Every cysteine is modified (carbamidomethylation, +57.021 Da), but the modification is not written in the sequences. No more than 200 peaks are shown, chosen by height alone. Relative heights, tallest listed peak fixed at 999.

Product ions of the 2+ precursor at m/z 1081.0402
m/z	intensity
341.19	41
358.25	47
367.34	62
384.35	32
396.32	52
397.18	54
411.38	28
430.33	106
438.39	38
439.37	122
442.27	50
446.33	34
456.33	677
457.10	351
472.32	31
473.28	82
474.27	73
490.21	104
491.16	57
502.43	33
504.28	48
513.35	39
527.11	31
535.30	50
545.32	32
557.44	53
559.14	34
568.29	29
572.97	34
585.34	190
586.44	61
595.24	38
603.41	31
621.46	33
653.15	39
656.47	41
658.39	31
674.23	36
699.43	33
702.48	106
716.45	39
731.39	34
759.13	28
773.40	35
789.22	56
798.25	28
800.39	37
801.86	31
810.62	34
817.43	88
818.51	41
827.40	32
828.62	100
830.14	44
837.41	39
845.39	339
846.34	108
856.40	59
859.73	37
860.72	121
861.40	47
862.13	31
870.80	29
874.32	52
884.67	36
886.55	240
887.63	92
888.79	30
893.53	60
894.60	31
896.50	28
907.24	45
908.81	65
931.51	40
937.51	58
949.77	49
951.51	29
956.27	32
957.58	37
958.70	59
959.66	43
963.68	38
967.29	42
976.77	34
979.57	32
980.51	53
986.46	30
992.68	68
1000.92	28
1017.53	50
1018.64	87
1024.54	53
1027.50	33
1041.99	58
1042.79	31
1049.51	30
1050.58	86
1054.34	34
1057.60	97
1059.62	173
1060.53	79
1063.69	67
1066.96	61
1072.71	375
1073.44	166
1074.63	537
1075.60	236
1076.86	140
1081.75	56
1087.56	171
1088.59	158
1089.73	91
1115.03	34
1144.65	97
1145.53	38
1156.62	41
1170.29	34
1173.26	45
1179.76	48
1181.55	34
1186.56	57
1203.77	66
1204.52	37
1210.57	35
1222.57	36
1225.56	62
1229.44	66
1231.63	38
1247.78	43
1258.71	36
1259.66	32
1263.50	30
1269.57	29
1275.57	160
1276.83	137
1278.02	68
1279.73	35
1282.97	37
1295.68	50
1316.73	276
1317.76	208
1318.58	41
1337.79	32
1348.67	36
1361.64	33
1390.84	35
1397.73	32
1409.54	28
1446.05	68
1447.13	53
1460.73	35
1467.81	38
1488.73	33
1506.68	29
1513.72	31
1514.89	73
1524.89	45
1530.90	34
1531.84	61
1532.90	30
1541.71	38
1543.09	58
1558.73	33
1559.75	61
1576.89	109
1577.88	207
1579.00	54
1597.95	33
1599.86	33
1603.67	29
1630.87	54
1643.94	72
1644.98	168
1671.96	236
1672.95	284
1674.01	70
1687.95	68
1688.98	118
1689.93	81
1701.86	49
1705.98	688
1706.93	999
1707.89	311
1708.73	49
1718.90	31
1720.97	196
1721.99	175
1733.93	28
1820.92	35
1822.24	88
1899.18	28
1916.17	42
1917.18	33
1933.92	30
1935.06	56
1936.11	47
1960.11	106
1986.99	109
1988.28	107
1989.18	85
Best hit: RALDEMEIEGMPSVIPFAR - 99%
PTMs: none | Molecular formula: C94H153N25O29S2 | Precursor mass error: -2.3 ppm | Bonds covered: 13 of 18 | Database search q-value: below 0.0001 | Protein's organism: Cutibacterium granulosum
Fragment assignments: y15 at 1705.98, b4 at 456.33, y10 at 1074.63, b7 at 845.39, b15 M+1 at 1672.95, y12 at 1316.73, y8 at 886.55, y10 M+1 at 1075.60, b15 at 1671.96, y12 M+1 at 1317.76, b5 at 585.34, b9 at 1087.56, b11 at 1275.57, b4-NH3 at 439.37, b18 at 1986.99, y14 at 1576.89, b7 M+1 at 846.34, y6 at 702.48, y4 at 490.21, b10 at 1144.65, y10-NH3 at 1057.60, y8 M+1 at 887.63, a7 at 817.43, y4-NH3 at 473.28, y15-H2O at 1687.95, y14-NH3 at 1559.75, a5 at 557.44, y9 at 1017.53, b3 at 341.19, b6 at 716.45, b14-NH3 at 1541.71, b10 M+1 at 1145.53, b4-H2O at 438.39, y16 at 1820.92, b6-NH3 at 699.43, b7-H2O at 827.40, y5 at 603.41, y4-H2O at 472.32, y17 at 1933.92, b5-NH3 at 568.29

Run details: The biological material was derived from Cutibacterium granulosum DSM 20700. Digested with trypsin. MS2 spectra: CID, acquired on Orbitrap Fusion Lumos. Fragment masses are of low resolution, good to about 0.5 m/z.